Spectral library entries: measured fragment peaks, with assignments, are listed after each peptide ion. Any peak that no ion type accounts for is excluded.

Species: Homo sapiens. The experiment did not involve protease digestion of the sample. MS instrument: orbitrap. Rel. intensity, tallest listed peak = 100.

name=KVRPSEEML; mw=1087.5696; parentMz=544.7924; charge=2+
#m/z (Th)  RelativeIntensity  Annotation
826.441  100  b(7)
1088.576  80  precursor
957.483  71  b(8)
86.097  35  immonium L/I
104.053  28  immonium M
84.081  26  immonium K-17
132.102  23  y(1)
263.142  10  y(2)
809.418  8  b(7)-17
384.271  8  b(3)
697.399  7  b(6)
940.461  7  b(8)-17
861.413  7  y(7)
405.212  6  b(7)-17^2+
84.045  6  immonium E-18
Estimated probability: 98%